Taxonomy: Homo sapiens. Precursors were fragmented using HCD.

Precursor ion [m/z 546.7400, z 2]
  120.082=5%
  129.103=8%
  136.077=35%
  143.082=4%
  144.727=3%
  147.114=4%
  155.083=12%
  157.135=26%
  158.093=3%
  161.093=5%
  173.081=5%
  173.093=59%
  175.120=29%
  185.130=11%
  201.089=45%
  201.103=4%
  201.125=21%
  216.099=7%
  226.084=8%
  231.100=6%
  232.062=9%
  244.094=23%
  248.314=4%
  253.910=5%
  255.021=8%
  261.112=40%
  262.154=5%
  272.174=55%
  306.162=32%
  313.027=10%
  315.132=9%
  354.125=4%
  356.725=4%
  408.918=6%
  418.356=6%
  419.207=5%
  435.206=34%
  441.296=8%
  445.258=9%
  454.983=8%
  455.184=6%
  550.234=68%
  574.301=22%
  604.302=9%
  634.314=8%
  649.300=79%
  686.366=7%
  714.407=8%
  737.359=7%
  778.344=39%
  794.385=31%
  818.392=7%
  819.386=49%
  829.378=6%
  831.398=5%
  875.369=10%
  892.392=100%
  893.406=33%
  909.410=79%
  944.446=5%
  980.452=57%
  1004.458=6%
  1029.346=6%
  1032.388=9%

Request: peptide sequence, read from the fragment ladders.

The precursor ion (m/z 546.7400, charge 2+) has a neutral mass of 1091.465 Da.

The y ladder begins at 19.018 (water plus a proton) and is read from the C-terminus:
y1 175.120: +156.102 = R
y2 306.162: +131.042 = M
y3 435.206: +129.044 = E
y4 550.234: +115.028 = D
y5 649.300: +99.066 = V
y6 778.344: +129.044 = E
y7 892.392: +114.048 = N
Difference between MH+ and the last y ion: 200.08 = a gap that may be A + E (this step gives no order)

With a proton (1.007) as the starting point, the b ladder from the N-terminus reads:
b2 201.089: +200.082 = a gap that may be A + E (this step gives no order)
b3 315.132: +114.043 = N

That gives <gap 200.082>NEVDEMR; these steps do not settle the rest.

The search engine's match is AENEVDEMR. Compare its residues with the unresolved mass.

200.082 Da is AE, whose residues add up to 200.080.
The peptide's calculated mass is 1091.455 Da.

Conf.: near certain
What each peak is: y_1-NH3 (158.093); a_2 (173.093); y_1 (175.120); b_2 (201.089); int EN-CO (216.099); int EN-H2O (226.084); int EN (244.094); y_2 (306.162); b_3 (315.132); y_3 (435.206); y_4 (550.234); y_5 (649.300); y_6 (778.344); y_7-NH3 (875.369); y_7 (892.392)